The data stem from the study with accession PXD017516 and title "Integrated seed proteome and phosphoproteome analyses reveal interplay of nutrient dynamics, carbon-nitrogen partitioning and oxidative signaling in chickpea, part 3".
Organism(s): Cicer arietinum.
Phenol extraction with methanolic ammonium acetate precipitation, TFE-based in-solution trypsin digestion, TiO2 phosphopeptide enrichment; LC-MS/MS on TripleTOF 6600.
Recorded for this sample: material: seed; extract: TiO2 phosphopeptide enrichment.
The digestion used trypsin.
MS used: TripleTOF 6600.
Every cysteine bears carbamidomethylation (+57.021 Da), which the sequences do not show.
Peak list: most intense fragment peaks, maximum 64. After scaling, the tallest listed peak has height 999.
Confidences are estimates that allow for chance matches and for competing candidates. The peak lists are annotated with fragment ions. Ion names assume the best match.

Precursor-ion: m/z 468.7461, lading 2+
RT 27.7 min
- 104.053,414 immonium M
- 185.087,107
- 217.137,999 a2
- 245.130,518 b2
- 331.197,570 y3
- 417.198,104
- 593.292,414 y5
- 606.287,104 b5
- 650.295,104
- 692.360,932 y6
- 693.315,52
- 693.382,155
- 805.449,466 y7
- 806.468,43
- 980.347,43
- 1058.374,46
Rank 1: MLVFDPSK (very strong)
Elemental formula: C43H69N9O12S | Mass error: -1.1 ppm | Intensity explained: 87% | Bond coverage: 4 of 7 | Stretches of unproven order: F4-D5, P6-K8